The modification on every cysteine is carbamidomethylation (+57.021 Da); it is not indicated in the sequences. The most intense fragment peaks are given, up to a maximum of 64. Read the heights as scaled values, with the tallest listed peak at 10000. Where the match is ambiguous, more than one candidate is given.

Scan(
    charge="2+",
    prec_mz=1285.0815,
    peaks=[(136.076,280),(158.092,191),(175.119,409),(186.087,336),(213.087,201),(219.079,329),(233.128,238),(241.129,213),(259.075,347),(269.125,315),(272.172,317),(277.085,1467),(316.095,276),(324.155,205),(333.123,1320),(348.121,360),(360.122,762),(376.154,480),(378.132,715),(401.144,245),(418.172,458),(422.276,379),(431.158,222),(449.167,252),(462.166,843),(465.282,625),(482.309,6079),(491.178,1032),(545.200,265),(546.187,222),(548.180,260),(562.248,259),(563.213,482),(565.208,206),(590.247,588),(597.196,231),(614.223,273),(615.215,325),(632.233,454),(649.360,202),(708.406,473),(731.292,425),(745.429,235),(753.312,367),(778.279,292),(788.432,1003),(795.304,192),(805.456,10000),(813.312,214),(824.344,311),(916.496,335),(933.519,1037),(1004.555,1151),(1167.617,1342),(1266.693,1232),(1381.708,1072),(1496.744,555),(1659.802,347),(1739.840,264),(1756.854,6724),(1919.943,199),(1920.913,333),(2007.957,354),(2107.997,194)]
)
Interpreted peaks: {"imm(Y)": 136.076, "a2": 158.092, "y1": 175.119, "b2": 186.087, "int AM[+15.9949]": 219.079, "int M[+15.9949]E-H2O": 259.075, "b3-CH4SO": 269.125, "int M[+15.9949]E": 277.085, "b3-NH3": 316.095, "int PPE": 324.155, "b3": 333.123, "int AM[+15.9949]E": 348.121, "int M[+15.9949]ET-H2O": 360.122, "int PYD": 376.154, "int M[+15.9949]ET": 378.132, "int AM[+15.9949]ET": 449.167, "b4": 462.166, "y4-NH3": 465.282, "y4": 482.309, "int PYDD": 491.178, "b5-H2O": 545.200, "b5-NH3": 546.187, "b5": 563.213, "int PYDDV": 590.247, "b6-H2O": 632.233, "y6": 708.406, "int PYDDVY": 753.312, "y7-NH3": 788.432, "b7-H2O": 795.304, "y7": 805.456, "b7": 813.312, "y8-NH3": 916.496, "y8": 933.519, "y9": 1004.555, "y10": 1167.617, "y11": 1266.693, "y12": 1381.708, "y13": 1496.744, "y14": 1659.802, "y15-NH3": 1739.840, "y15": 1756.854, "y18": 2107.997}
Proposed sequence: NAM[+15.9949]ETSYPYDDVYAQPPEPPIR 99%
Monoisotopic mass: 2568.1479 Da
Error: +0.2 ppm
Explained intensity: 88%
Protein match: KH domain-containing, RNA-binding, signal transduction-associated protein 2 isoform X1 (LOC118277122, A0A9R0DFV0)
Residues: 289-310
Measured neutral mass: 2568.148 Da
Order not fixed by the main ion series: N1-A2, S6-Y7, P17-E18, P19-I21

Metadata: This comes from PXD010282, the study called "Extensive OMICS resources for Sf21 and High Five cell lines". Organisms in this study: Spodoptera frugiperda and Trichoplusia ni. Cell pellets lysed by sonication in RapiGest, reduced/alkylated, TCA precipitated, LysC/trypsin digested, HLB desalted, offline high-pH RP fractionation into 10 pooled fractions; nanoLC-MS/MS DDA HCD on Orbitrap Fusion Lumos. Recorded for this sample: strain: Sf21; material: cells; extract: tryptic peptides, high pH reversed-phase prefractionated; method: MaxQuant Andromeda peak list, HCD FTMS. Protease for the digest: trypsin. Fragment m/z values are singly charged equivalents where a charge could be assigned, and as recorded otherwise.